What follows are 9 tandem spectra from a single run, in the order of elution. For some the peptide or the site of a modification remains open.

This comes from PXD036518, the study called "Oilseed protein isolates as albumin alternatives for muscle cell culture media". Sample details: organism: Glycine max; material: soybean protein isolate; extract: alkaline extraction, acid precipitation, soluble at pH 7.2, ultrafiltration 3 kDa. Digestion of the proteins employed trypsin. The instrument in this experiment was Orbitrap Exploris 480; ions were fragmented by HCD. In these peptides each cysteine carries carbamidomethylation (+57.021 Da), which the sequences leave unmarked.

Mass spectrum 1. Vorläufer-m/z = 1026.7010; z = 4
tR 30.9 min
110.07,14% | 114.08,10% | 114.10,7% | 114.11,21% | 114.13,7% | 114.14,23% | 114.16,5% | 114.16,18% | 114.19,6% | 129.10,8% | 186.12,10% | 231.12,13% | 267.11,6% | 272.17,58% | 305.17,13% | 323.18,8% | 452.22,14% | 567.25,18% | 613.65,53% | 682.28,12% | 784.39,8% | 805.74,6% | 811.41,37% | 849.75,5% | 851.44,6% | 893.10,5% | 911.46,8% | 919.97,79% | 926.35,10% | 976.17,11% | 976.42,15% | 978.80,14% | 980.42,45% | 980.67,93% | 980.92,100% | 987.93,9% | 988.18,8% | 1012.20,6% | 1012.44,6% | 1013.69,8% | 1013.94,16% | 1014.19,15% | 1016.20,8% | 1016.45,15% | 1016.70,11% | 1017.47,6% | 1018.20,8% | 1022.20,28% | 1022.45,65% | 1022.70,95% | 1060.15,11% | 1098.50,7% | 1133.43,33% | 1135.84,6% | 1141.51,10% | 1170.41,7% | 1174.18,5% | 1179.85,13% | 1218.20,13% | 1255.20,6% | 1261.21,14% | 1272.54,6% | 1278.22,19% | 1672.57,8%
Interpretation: GKHEDDEDEDEEEDQPRPDHPPQRPSRPEQQEPR (fairly confident)
Peak labels: 110.07 -> imm(H), 186.12 -> b2, 267.11 -> int. HE, 272.17 -> y2, 305.17 -> b3-18, 323.18 -> b3, 452.22 -> b4, 567.25 -> b5, 613.65 -> y15^3+, 682.28 -> b6, 811.41 -> y20^3+, 849.75 -> y21^3+, 851.44 -> y14^2+, 911.46 -> y15-17^2+, 919.97 -> y15^2+, 926.35 -> b8, 978.80 -> y24^3+, 980.42 -> y32^4+, 980.67 -> y32^4+ isotope, 980.92 -> y32^4+ 2nd isotope, 1012.44 -> y33^4+, 1022.20 -> precursor-18^4+, 1022.45 -> precursor-18^4+ isotope, 1022.70 -> precursor-18^4+ 2nd isotope, 1060.15 -> y26^3+, 1098.50 -> y27^3+, 1133.43 -> b19^2+, 1141.51 -> y28^3+, 1170.41 -> b10, 1179.85 -> y29^3+, 1218.20 -> y30^3+, 1261.21 -> y31^3+, 1278.22 -> b32^3+, 1672.57 -> b14

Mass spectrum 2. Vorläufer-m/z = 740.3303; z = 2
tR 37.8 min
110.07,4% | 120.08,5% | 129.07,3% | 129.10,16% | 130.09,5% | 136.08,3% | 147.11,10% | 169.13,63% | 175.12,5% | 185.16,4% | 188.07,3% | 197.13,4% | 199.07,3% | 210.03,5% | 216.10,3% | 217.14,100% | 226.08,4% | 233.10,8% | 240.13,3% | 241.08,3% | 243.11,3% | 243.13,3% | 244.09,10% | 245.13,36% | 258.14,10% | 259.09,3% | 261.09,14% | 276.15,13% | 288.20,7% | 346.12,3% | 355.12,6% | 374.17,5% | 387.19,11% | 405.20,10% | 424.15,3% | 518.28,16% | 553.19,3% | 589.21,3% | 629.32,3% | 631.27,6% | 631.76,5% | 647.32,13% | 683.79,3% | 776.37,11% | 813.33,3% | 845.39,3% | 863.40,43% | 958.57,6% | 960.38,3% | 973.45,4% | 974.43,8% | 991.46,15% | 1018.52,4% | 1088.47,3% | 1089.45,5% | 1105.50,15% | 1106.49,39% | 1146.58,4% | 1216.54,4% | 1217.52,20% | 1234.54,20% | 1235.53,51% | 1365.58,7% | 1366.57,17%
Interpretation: IMEN(deam)QSEELEEK (confident)
Peak labels: 129.10 -> y1-18, 130.09 -> y1-17, 147.11 -> y1, 216.10 -> int. QS, 217.14 -> a2, 233.10 -> int. ME-28, 241.08 -> int. EE-18, 243.13 -> int. EL, 244.09 -> int. N(deam)Q, 245.13 -> b2, 258.14 -> y2-18, 259.09 -> int. EE, 261.09 -> int. ME, 276.15 -> y2, 346.12 -> int. SEE, 374.17 -> b3, 387.19 -> y3-18, 405.20 -> y3, 518.28 -> y4, 629.32 -> y5-18, 647.32 -> y5, 683.79 -> y11^2+, 776.37 -> y6, 845.39 -> y7-18, 863.40 -> y7, 973.45 -> y8-18, 974.43 -> y8-17, 991.46 -> y8, 1088.47 -> y9-18, 1089.45 -> y9-17, 1106.49 -> y9, 1217.52 -> y10-18, 1235.53 -> y10, 1366.57 -> y11

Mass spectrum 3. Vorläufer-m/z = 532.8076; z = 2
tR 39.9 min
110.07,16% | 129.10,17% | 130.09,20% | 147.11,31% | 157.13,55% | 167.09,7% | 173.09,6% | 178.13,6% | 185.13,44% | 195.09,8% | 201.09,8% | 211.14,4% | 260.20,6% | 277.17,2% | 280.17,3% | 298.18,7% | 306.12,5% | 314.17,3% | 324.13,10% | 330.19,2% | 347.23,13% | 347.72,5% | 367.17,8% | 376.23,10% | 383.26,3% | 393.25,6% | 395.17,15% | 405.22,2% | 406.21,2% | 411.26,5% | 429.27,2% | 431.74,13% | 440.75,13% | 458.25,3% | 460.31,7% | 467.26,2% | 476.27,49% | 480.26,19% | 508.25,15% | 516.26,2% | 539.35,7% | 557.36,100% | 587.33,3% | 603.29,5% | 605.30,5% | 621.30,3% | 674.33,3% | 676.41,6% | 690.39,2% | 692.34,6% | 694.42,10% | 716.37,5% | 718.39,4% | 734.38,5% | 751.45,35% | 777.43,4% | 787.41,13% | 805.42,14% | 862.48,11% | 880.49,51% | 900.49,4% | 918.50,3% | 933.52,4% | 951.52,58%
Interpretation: IAEGHPLSLK (confident)
Peak labels: 110.07 -> imm(H), 129.10 -> y1-18, 130.09 -> y1-17, 147.11 -> y1, 157.13 -> a2, 167.09 -> int. GH-28, 173.09 -> int. AE-28, 185.13 -> b2, 195.09 -> int. GH, 201.09 -> int. AE, 211.14 -> int. PL, 260.20 -> y2, 280.17 -> int. PLS-18, 298.18 -> int. PLS, 306.12 -> int. EGH-18, 314.17 -> b3, 324.13 -> int. EGH, 347.23 -> y3, 347.72 -> y6^2+, 376.23 -> y7^2+, 395.17 -> int. AEGH, 405.22 -> int. GHPL, 411.26 -> int. PLSL, 431.74 -> y8-18^2+, 440.75 -> y8^2+, 460.31 -> y4, 467.26 -> y9-18^2+, 476.27 -> y9^2+, 480.26 -> a5, 508.25 -> b5, 539.35 -> y5-18, 557.36 -> y5, 676.41 -> y6-18, 690.39 -> a7, 694.42 -> y6, 718.39 -> b7, 751.45 -> y7, 777.43 -> a8, 787.41 -> b8-18, 805.42 -> b8, 862.48 -> y8-18, 880.49 -> y8, 900.49 -> b9-18, 918.50 -> b9, 933.52 -> y9-18, 951.52 -> y9

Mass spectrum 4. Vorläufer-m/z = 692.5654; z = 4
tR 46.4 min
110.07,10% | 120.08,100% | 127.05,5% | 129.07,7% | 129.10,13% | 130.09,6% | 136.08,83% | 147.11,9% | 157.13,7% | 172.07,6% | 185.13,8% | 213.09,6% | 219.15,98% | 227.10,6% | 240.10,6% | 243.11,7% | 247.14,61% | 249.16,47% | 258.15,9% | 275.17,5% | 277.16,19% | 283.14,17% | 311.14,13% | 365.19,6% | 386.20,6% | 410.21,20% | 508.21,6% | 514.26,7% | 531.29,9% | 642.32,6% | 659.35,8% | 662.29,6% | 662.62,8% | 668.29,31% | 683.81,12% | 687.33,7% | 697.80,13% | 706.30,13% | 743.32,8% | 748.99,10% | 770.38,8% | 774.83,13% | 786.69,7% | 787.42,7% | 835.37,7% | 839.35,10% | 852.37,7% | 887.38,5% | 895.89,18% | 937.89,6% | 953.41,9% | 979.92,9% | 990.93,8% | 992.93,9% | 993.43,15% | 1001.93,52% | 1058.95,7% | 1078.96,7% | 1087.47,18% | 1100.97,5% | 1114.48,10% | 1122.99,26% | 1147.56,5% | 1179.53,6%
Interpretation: VFYLAGNPDIEHPETMQQQQQQK plus a calcium ion in place of two protons (+37.947 Da), site not determined (fairly confident)
Peak labels: 110.07 -> imm(H), 120.08 -> imm(F), 129.07 -> int. AG, 129.10 -> y1-18, 130.09 -> y1-17, 136.08 -> imm(Y), 147.11 -> y1, 157.13 -> int. LA-28, 172.07 -> int. GN, 185.13 -> int. LA, 213.09 -> int. PD, 219.15 -> a2, 227.10 -> int. PE, 243.11 -> int. AGN, 247.14 -> b2, 249.16 -> int. YL-28, 258.15 -> y2-17, 275.17 -> y2, 277.16 -> int. YL, 283.14 -> int. FY-28, 311.14 -> int. FY, 386.20 -> y3-17, 410.21 -> b3, 514.26 -> y4-17, 531.29 -> y4, 642.32 -> y5-17, 659.35 -> y5, 668.29 -> y16^3+, 687.33 -> y11^2+, 697.80 -> b12^2+, 706.30 -> y17^3+, 748.99 -> y19^3+, 770.38 -> y6-17, 786.69 -> y20^3+, 839.35 -> y13^2+, 852.37 -> b15-18^2+, 887.38 -> y14-17^2+, 895.89 -> y14^2+, 953.41 -> y15^2+, 990.93 -> b17^2+, 992.93 -> y16-18^2+, 993.43 -> y16-17^2+, 1001.93 -> y16^2+, 1078.96 -> y18-17^2+, 1087.47 -> y18^2+, 1114.48 -> y19-17^2+, 1122.99 -> y19^2+, 1147.56 -> y9, 1179.53 -> y20^2+

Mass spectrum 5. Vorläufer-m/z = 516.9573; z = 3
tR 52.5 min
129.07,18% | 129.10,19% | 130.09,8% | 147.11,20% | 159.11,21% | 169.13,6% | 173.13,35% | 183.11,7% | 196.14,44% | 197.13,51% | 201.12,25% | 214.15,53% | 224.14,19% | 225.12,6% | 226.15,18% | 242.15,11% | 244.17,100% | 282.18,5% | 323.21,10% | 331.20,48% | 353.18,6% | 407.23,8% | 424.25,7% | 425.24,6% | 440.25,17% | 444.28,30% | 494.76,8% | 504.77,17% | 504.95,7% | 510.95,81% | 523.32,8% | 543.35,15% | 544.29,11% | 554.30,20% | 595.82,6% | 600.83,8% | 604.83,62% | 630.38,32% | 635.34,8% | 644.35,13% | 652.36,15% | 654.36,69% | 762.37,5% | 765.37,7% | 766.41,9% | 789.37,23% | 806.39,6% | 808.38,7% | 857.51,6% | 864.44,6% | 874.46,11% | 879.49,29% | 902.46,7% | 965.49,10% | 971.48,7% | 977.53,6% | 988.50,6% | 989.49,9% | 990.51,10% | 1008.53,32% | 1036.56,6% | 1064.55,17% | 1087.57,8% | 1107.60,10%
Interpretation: QIVTVEGGLSVISPK + a sodium ion in place of a proton (+21.982 Da) (site open) (fairly confident)
Peak labels: 129.10 -> y1-18, 130.09 -> y1-17, 147.11 -> y1, 173.13 -> int. VT-28, 183.11 -> int. VT-18, 201.12 -> int. VT, 214.15 -> a2, 224.14 -> b2-18, 225.12 -> b2-17, 226.15 -> y2-18, 242.15 -> b2, 244.17 -> y2, 323.21 -> b3-18, 331.20 -> y3, 424.25 -> b4-18, 425.24 -> b4-17, 444.28 -> y4, 504.77 -> y10^2+, 510.95 -> precursor-18^3+, 523.32 -> b5-18, 543.35 -> y5, 554.30 -> y11^2+, 595.82 -> y12-18^2+, 604.83 -> y12^2+, 630.38 -> y6, 654.36 -> y13^2+, 789.37 -> b8-17, 806.39 -> b8, 857.51 -> y9, 902.46 -> b9-17, 988.50 -> b10-18, 989.49 -> b10-17, 990.51 -> y10-18, 1008.53 -> y10, 1087.57 -> b11-18, 1107.60 -> y11

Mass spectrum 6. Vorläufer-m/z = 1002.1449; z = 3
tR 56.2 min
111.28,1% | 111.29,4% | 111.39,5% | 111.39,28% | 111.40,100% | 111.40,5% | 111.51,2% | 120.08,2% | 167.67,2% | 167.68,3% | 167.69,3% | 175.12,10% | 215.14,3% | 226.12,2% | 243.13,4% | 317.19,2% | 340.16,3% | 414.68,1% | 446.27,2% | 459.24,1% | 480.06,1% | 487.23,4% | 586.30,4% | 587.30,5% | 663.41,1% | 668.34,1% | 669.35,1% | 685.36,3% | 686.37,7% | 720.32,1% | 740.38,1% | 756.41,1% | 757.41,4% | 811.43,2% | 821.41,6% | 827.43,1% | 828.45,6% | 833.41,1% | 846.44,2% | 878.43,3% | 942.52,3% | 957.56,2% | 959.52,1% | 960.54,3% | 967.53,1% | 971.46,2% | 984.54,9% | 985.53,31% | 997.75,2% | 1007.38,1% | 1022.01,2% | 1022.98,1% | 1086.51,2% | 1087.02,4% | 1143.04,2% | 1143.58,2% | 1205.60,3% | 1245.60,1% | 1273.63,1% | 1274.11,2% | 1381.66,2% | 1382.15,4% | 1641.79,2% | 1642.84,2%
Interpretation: IESEGGFIETWNPN(-nh3)NKPFQCAGVALSR (doubtful); else IESEGGFIETWNPNN(-nh3)KPFQCAGVALSR (doubtful)
Peak labels, taking the likeliest candidate: 120.08 -> imm(F), 175.12 -> y1, 215.14 -> a2, 243.13 -> b2, 446.27 -> y4, 720.32 -> b7, 821.41 -> y15^2+, 833.41 -> b8, 878.43 -> y16^2+, 971.46 -> y17^2+, 1022.01 -> y18^2+, 1086.51 -> b19^2+, 1087.02 -> b19^2+ isotope, 1205.60 -> y11, 1273.63 -> y23^2+, 1381.66 -> y25^2+, 1382.15 -> y25^2+ isotope, 1641.79 -> y15

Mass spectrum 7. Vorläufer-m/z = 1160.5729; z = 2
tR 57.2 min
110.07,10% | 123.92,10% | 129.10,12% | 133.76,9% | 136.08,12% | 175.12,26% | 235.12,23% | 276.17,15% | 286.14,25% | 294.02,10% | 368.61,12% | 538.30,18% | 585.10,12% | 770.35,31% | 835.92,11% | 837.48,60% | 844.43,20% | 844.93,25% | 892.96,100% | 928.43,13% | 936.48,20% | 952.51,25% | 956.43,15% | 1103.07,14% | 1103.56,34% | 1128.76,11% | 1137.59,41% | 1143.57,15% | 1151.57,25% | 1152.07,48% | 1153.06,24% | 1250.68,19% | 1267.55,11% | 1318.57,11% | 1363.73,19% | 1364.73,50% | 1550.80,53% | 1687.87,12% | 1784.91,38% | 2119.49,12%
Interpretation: N(deam)GIYSPHWNLNAN(deam)SVIYVTR (fairly confident)
Peak labels: 110.07 -> imm(H), 136.08 -> imm(Y), 175.12 -> y1, 235.12 -> int. PH, 276.17 -> y2, 286.14 -> b3, 538.30 -> y4, 770.35 -> b7, 835.92 -> y14-17^2+, 837.48 -> y7, 844.43 -> y14^2+, 844.93 -> y14^2+ isotope, 892.96 -> y15^2+, 928.43 -> a8, 936.48 -> y16^2+, 952.51 -> y8, 956.43 -> b8, 1103.07 -> y19^2+, 1137.59 -> y10, 1151.57 -> precursor-18^2+, 1152.07 -> precursor-17^2+, 1250.68 -> y11, 1364.73 -> y12, 1550.80 -> y13, 1687.87 -> y14, 1784.91 -> y15

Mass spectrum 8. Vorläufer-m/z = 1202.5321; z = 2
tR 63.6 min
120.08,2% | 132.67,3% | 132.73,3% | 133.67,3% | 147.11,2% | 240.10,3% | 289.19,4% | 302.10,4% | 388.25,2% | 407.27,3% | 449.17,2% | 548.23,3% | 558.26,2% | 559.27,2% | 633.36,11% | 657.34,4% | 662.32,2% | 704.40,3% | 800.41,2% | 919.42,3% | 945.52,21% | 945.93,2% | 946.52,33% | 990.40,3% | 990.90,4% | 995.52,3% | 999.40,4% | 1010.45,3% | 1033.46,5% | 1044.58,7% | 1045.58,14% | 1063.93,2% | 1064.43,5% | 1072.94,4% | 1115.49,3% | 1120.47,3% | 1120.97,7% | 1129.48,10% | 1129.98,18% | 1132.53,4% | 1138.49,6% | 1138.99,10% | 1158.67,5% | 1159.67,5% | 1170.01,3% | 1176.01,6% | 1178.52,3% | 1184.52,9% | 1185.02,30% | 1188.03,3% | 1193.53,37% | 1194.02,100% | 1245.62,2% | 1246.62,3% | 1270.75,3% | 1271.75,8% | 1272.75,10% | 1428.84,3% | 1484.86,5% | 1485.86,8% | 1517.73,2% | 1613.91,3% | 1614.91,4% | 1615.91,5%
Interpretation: QQEEENEGSNILSGFAPEFLK with a calcium ion in place of two protons (+37.947 Da) (unlocalised) (tentative)
Peak labels: 120.08 -> imm(F), 147.11 -> y1, 240.10 -> b2-17, 407.27 -> y3, 633.36 -> y5, 704.40 -> y6, 995.52 -> y9, 1129.98 -> y20-17^2+, 1193.53 -> precursor-18^2+, 1194.02 -> precursor-17^2+

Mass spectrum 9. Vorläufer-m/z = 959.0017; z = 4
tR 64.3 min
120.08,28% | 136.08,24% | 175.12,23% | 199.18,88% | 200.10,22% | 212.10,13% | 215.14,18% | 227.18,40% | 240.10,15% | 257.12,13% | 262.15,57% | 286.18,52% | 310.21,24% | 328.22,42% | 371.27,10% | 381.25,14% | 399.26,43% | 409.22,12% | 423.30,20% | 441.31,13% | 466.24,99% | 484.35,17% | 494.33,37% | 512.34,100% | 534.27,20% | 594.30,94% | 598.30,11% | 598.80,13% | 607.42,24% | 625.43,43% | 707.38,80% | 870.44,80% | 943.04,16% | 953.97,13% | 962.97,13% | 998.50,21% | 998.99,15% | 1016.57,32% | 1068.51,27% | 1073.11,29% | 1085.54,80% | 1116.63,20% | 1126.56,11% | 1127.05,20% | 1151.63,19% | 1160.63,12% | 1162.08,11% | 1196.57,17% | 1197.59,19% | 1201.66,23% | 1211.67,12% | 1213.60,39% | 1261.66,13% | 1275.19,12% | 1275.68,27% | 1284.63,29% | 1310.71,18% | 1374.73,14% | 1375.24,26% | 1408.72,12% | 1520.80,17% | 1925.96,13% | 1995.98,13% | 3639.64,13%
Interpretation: LITLAIPVN(deam)KPGRFESFFLSSTEAQQSYLQGFSR (fairly confident)
Peak labels: 120.08 -> imm(F), 136.08 -> imm(Y), 175.12 -> y1, 199.18 -> a2, 200.10 -> int. AQ, 215.14 -> int. IT, 227.18 -> b2, 257.12 -> int. QQ, 262.15 -> y2, 286.18 -> int. TLA, 310.21 -> b3-18, 328.22 -> b3, 381.25 -> int. AIPV, 399.26 -> int. ITLA, 409.22 -> y3, 423.30 -> b4-18, 441.31 -> b4, 466.24 -> y4, 484.35 -> a5, 494.33 -> b5-18, 512.34 -> b5, 534.27 -> y9-18^2+, 594.30 -> y5, 598.30 -> y10-18^2+, 598.80 -> y10-18^2+ isotope, 607.42 -> b6-18, 625.43 -> b6, 707.38 -> y6, 870.44 -> y7, 943.04 -> b17^2+, 1016.57 -> b18^2+, 1068.51 -> y9-17, 1073.11 -> b19^2+, 1085.54 -> y9, 1116.63 -> b20^2+, 1151.63 -> b21-17^2+, 1196.57 -> y10-17, 1201.66 -> b22-18^2+, 1213.60 -> y10, 1275.19 -> b23^2+, 1284.63 -> y11, 1310.71 -> b24^2+, 1374.73 -> b25^2+, 1375.24 -> b25^2+ isotope